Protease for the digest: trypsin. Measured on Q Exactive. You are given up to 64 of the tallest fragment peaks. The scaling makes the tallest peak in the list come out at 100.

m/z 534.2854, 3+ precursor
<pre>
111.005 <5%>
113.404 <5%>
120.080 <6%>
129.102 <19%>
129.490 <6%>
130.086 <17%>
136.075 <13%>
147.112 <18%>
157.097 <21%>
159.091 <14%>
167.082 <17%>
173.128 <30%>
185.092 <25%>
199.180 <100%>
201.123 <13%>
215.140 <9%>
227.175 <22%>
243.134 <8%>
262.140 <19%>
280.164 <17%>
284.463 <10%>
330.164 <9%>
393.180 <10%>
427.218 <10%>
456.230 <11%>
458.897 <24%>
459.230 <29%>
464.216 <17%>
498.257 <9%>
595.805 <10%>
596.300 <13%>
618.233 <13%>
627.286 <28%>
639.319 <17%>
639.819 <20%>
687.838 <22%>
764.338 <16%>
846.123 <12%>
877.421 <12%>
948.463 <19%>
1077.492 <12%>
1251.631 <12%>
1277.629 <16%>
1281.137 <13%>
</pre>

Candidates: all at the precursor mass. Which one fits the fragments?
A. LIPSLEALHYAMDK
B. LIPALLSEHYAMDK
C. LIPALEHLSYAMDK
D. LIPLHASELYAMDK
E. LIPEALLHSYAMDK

A - LIPSLEALHYAMDK.

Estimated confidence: 99%
Peak annotations: 129.102 -> y1-H2O, 130.086 -> y1-NH3, 136.075 -> imm Y, 147.112 -> y1, 157.097 -> int PS-CO, 167.082 -> int PS-H2O, 173.128 -> int SL-CO, 185.092 -> int PS, 199.180 -> a2, 201.123 -> int SL, 215.140 -> int LE-CO, 227.175 -> b2, 243.134 -> int LE, 262.140 -> y2, 330.164 -> int SLE, 393.180 -> y3, 427.218 -> int PSLE, 458.897 -> y12+++, 459.230 -> y12+++ 13C, 464.216 -> y4, 498.257 -> int PSLEA, 595.805 -> y10++, 627.286 -> y5, 639.319 -> y11++, 639.819 -> y11++ 13C, 687.838 -> y12++, 764.338 -> y6, 877.421 -> y7, 948.463 -> y8, 1077.492 -> y9, 1277.629 -> y11